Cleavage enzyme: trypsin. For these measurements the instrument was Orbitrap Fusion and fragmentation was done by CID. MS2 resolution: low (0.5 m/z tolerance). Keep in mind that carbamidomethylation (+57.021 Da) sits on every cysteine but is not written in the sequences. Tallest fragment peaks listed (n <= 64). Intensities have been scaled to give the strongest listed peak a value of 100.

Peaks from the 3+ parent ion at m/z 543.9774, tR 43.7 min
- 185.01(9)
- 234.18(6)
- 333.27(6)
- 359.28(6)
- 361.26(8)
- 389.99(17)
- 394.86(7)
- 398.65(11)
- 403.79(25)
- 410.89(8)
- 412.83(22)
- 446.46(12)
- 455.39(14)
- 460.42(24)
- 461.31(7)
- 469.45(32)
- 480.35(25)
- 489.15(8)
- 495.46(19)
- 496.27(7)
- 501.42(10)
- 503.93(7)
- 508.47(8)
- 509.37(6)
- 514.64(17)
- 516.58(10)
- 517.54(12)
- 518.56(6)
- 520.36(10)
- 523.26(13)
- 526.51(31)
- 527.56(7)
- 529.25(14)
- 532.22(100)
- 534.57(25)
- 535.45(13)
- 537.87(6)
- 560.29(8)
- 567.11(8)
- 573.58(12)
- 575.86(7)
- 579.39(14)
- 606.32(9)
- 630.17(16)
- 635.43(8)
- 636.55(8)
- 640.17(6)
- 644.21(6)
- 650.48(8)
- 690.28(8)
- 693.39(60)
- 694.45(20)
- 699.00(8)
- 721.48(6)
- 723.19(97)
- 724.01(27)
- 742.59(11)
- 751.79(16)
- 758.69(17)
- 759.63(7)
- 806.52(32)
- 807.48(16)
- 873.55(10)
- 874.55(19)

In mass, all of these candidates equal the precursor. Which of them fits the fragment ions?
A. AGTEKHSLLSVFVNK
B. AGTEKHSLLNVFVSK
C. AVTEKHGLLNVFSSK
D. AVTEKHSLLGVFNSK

Answer: B
b and y ions matched to peaks: 13 for A, 18 for B, 8 for C and 7 for D.

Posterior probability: 0.99
Fragment annotation: 693.39 is y6, 806.52 is y7, 469.45 is b9^2, 526.51 is b10^2, 403.79 is y7^2 or b8-18^2, 480.35 is y4, 460.42 is y8^2 or b9-18^2, 412.83 is b8^2, 694.45 is y6+i, 751.79 is y13^2, 807.48 is y7+i, 579.39 is y5, 517.54 is b10-18^2, 742.59 is b14^2 or y13-18^2, 606.32 is b6-18, 699.00 is b13^2, 575.86 is b11^2, 394.86 is y7-18^2, 503.93 is y9^2, 234.18 is y2, 359.28 is b4, 333.27 is y3